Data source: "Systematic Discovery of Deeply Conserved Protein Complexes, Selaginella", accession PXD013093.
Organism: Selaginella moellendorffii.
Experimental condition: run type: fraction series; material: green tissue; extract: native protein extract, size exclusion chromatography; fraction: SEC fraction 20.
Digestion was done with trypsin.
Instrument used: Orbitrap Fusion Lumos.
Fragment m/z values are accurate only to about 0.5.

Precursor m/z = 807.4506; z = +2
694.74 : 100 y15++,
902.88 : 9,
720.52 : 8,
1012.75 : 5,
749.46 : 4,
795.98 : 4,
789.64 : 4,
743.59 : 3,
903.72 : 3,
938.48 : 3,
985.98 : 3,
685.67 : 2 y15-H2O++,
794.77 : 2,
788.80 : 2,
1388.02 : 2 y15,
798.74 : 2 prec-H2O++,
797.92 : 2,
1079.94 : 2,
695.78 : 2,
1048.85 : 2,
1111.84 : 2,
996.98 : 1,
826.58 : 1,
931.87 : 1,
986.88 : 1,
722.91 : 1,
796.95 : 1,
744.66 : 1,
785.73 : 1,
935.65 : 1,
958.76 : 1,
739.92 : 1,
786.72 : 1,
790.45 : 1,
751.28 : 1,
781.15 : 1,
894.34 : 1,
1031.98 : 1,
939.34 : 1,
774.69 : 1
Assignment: LLPGGGATEMVVSAALK [fairly high]
Mods: none
Cleavages seen: 1 of 16
Neutral mass: 1612.887 Da
Stretches of unproven order: P3-K17